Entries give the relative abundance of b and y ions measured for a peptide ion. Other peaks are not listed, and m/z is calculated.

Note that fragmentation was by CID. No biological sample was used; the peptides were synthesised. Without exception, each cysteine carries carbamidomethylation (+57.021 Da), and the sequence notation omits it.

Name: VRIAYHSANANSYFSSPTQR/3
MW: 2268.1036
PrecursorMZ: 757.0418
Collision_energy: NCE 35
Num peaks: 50
256.177 3 b2
303.178 3 y2
369.261 3 b3
370.714 13 b6^2
404.225 3 y3
411.709 1 y7^2
414.230 19 b7^2
440.298 17 b4
449.748 9 b8^2
493.241 4 y8^2
501.278 49 y4
506.770 50 b9^2
536.757 1 y9^2
542.288 42 b10^2
588.310 41 y5
593.778 2 y10^2
599.310 68 b11^2
603.361 22 b5
629.297 11 y11^2
642.826 38 b12^2
675.342 85 y6
686.318 1 y12^2
721.837 8 y13^2
724.357 61 b13^2
740.420 39 b6
765.353 2 y14^2
797.892 74 b14^2
822.410 100 y7
827.452 7 b7
833.882 17 y15^2
841.408 35 b15^2
884.924 26 b16^2
898.489 13 b8
915.414 7 y16^2
933.450 3 b17^2
983.974 3 b18^2
985.474 49 y8
1007.474 4 y18^2
1012.532 6 b9
1048.003 8 b19^2
1072.506 38 y9
1083.569 9 b10
1085.525 2 y19^2
1186.549 26 y10
1197.612 3 b11
1257.586 11 y11
1284.644 1 b12
1371.629 9 y12
1442.666 3 y13
1529.698 3 y14

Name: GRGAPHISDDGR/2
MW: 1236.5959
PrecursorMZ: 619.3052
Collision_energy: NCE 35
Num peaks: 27
214.130 3 b2
232.140 59 y2
271.151 2 b3
342.188 4 b4
347.167 40 y3
400.188 3 y7^2
439.241 2 b5
446.225 4 b9^2
448.715 5 y8^2
462.194 3 y4
484.233 2 y9^2
503.739 3 b10^2
512.744 5 y10^2
532.249 6 b11^2
549.226 7 y5
576.300 14 b6
590.794 9 y11^2
662.310 8 y6
689.384 7 b7
776.416 4 b8
799.369 3 y7
891.443 61 b9
896.422 12 y8
967.459 4 y9
1006.470 100 b10
1024.481 15 y10
1063.492 3 b11

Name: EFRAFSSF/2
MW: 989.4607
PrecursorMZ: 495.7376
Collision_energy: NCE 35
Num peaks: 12
166.086 56 y1
253.118 13 y2
277.118 1 b2
340.150 9 y3
413.198 97 b7^2
433.219 1 b3
487.219 64 y4
558.256 1 y5
651.325 6 b5
714.357 3 y6
738.357 6 b6
825.389 100 b7

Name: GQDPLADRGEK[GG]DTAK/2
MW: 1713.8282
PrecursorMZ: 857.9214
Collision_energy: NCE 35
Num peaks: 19
319.198 4 y3
434.225 1 y4
582.288 2 b6
602.799 1 y10^2
676.362 4 y5
697.315 4 b7
698.826 11 b12^2
707.868 100 y12^2
749.350 1 b13^2
765.381 4 y13^2
784.869 4 b14^2
805.405 1 y6
1018.528 9 y8
1039.480 4 b10
1133.555 1 y9
1204.592 1 y10
1281.618 2 b11
1396.645 6 b12
1568.730 2 b14

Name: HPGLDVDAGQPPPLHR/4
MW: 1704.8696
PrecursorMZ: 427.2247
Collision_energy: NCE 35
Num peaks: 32
175.119 20 y1
213.135 2 y3^2
235.119 4 b2
239.478 5 y6^3
260.629 2 b5^2
282.164 1 y7^3
301.172 2 y8^3
310.187 18 y5^2
324.851 7 y9^3
358.714 70 y6^2
363.193 31 y10^3
367.677 11 b7^2
396.216 17 y11^3
403.196 17 b8^2
405.224 5 b4
431.706 2 b9^2
434.558 1 y12^3
451.254 30 y8^2
486.772 64 y9^2
491.260 1 y14^3
495.736 15 b10^2
511.260 2 b15^3
520.251 34 b5
522.315 3 y4
523.611 1 y15^3
544.286 100 y10^2
593.820 3 y11^2
619.320 14 b6
707.875 2 y13^2
716.420 2 y6
734.347 5 b7
805.384 2 b8

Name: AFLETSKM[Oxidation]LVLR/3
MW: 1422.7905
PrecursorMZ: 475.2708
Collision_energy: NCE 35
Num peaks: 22
219.113 13 b2
288.203 6 y2
324.199 3 y5^2
332.197 4 b3
387.271 6 y3
388.247 2 y6^2
389.211 2 b7^2
431.763 3 y7^2
461.239 3 b4
462.728 3 b8^2
482.286 5 y8^2
500.355 3 y4
519.270 4 b9^2
546.808 23 y9^2
562.287 2 b5
568.805 5 b10^2
603.350 100 y10^2
625.347 2 b11^2
647.391 20 y5
649.319 1 b6
676.884 4 y11^2
924.450 2 b8

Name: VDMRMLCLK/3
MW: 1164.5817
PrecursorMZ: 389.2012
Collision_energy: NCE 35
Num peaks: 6
215.103 11 b2
373.688 2 b6^2
410.730 3 y6^2
420.228 4 y3
476.250 71 y7^2
533.312 100 y4

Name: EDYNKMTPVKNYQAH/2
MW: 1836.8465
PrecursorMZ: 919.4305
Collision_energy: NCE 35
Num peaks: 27
518.236 7 y4
522.183 4 b4
539.747 2 b9^2
632.279 18 y5
650.278 7 b5
658.843 9 y11^2
715.864 7 y12^2
742.348 7 b12^2
760.374 11 y6
781.319 91 b6
797.396 96 y13^2
806.377 18 b13^2
841.896 38 b14^2
854.909 16 y14^2
859.442 4 y7
882.366 42 b7
956.495 100 y8
1057.542 47 y9
1078.487 9 b9
1188.583 47 y10
1206.582 11 b10
1316.678 7 y11
1320.625 4 b11
1483.689 7 b12
1593.784 4 y13
1611.747 13 b13
1682.784 31 b14

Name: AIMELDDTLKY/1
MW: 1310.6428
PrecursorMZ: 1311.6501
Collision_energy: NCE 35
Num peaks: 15
423.260 2 y3
445.212 25 b4
524.308 19 y4
558.296 29 b5
639.335 37 y5
673.323 21 b6
754.362 32 y6
788.349 21 b7
867.446 27 y7
889.397 92 b8
996.488 14 y8
1002.481 59 b9
1127.529 26 y9
1130.576 100 b10
1240.613 3 y10

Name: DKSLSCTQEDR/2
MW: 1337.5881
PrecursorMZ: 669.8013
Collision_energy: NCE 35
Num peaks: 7
612.288 33 y10^2
648.295 100 y5
808.325 13 y6
895.357 33 y7
1008.441 20 y8
1095.474 40 y9
1164.484 7 b10

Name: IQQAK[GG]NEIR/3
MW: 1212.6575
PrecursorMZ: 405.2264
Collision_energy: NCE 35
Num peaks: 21
175.119 30 y1
209.126 2 y3^2
242.150 50 b2
266.148 6 y4^2
288.203 75 y2
342.195 26 b5^2
370.208 27 b3
387.217 77 y5^2
399.217 100 b6^2
417.246 29 y3
422.735 39 y6^2
441.246 38 b4
463.738 17 b7^2
486.765 68 y7^2
520.280 9 b8^2
531.289 81 y4
550.794 71 y8^2
683.383 3 b5
773.426 2 y5
797.426 1 b6
926.469 1 b7